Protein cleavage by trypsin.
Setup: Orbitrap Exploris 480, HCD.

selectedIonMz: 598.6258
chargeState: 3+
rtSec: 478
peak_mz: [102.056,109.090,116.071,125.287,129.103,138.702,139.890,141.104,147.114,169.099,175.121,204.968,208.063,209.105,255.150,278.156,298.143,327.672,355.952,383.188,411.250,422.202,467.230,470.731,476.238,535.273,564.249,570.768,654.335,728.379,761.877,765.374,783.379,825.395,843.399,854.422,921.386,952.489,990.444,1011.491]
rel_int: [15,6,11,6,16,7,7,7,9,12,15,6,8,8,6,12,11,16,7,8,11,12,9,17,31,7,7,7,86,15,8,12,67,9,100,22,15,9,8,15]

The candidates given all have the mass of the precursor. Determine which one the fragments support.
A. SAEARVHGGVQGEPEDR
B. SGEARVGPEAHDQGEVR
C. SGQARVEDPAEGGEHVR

Candidate C.

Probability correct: 99%
Fragment annotation:
* 102.056 = imm(E)
* 141.104 = internal PA-CO
* 169.099 = internal PA
* 175.121 = y1
* 298.143 = internal PAE
* 327.672 = y6^2
* 383.188 = y7-H2O^2
* 411.250 = y3
* 422.202 = b8^2
* 467.230 = y9-H2O^2
* 470.731 = b9^2
* 476.238 = y9^2
* 570.768 = b11^2
* 654.335 = y6
* 728.379 = b7
* 765.374 = y7-H2O
* 783.379 = y7
* 825.395 = y15^2
* 843.399 = b8
* 854.422 = y8
* 1011.491 = b10